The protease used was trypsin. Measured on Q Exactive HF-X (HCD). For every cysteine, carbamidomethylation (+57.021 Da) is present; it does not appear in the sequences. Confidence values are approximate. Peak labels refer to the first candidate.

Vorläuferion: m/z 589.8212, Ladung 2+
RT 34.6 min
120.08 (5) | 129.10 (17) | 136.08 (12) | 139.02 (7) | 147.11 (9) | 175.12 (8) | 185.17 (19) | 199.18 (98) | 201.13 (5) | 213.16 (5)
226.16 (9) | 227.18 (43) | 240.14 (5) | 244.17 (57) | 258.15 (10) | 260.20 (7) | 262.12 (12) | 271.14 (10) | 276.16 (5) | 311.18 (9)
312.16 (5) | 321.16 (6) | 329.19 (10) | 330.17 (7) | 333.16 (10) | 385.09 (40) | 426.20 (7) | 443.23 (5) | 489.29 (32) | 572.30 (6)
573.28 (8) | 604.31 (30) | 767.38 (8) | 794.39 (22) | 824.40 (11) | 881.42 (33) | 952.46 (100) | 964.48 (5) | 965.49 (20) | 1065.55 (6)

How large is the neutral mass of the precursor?
Subtract 1.00728 from the m/z and multiply the result by 2: 1177.628 Da.

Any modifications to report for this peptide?
Yes. On the peptide: deamidation on N7.

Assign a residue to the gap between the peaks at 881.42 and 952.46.
The peaks are 71.04 apart, matching alanine (A) with residue mass 71.04.

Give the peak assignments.
952.46: y10+ | 199.18: a2+ | 227.18: b2+ | 881.42: y9+ | 489.29: y5+ | 604.31: y6+ | 136.08: Imm-Y | 824.40: y8+ | 258.15: internal-SVA | 767.38: y7+ | 175.12: y1+ | 1065.55: y11+ | 240.14: internal-SVA-H2O

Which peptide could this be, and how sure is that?
IIAGGYN(deam)GSVAR [near certain, 99%]

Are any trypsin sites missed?
Zero.

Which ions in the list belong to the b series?
b2.